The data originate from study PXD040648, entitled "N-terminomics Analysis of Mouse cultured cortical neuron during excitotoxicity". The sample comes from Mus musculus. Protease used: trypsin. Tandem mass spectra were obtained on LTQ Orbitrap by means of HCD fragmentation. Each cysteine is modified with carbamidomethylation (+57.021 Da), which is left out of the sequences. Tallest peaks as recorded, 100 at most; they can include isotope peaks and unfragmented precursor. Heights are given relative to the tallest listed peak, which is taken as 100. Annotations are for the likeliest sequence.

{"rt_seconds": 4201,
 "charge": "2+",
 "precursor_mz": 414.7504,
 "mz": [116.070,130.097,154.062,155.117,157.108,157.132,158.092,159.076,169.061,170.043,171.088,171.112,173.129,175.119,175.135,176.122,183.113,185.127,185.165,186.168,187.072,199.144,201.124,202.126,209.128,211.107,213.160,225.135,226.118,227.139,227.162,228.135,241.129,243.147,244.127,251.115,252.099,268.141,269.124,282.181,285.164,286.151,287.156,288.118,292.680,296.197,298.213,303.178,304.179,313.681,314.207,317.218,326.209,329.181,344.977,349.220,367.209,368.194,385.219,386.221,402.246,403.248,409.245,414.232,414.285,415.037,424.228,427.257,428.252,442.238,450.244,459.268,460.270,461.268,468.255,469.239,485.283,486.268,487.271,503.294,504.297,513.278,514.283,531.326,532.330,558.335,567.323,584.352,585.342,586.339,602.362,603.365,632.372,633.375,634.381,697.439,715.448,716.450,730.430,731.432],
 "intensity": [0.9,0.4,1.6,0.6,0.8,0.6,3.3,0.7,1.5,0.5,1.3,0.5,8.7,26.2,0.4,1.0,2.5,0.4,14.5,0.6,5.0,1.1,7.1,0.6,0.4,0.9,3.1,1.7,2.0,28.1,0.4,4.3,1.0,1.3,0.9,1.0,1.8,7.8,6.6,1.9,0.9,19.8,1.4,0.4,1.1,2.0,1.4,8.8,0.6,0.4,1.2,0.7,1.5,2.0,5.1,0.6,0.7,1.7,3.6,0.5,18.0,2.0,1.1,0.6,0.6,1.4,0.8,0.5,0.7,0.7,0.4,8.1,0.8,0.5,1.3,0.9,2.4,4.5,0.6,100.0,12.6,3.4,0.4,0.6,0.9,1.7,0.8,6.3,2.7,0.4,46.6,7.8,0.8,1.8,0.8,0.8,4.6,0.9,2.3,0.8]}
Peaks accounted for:
y1: 175.119
y2: 303.178
y3: 402.246
y4: 503.294
y5: 602.362
y6: 715.448
b2: 227.139
b3: 326.209
b4: 427.257
y1-H2O: 157.108
y1-NH3: 158.092
y2-NH3: 286.151
y3-NH3: 385.219
y4-H2O: 485.283
y4-NH3: 486.268
y4-H2O++: 243.147
y5-H2O: 584.352
y5-H2O++: 292.680
y6-H2O: 697.439
y6-H2O++: 349.220
b2-H2O: 209.128
b4-H2O: 409.245
a2: 199.144
a3: 298.213
int(VT-CO): 173.129
int(VT-H2O): 183.113
int(LV-CO): 185.165
int(VT): 201.124
int(LV): 213.160
int(VQ): 228.135
int(LVT-H2O): 296.197
int(LVT): 314.207
int(TVQ): 329.181
int(VTVQ): 428.252
y1 M+1: 176.122
int(LV-CO) M+1: 186.168
int(VT) M+1: 202.126
y2-NH3 M+1: 287.156
y2 M+1: 304.179
y3-NH3 M+1: 386.221
y3 M+1: 403.248
y4-NH3 M+1: 487.271
y4 M+1: 504.297
y5 M+1: 603.365
y6 M+1: 716.450
Proposed peptide: [Acetyl]-ALVTVQR, 0.99
Modifications: acetylation on the N-terminus; Chemical formula: C36H65N11O11; Backbone bonds with an ion: 6 of 6; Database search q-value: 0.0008; Taxon: Mus musculus; Observed mass: 827.486 Da; Stretches of unproven order: none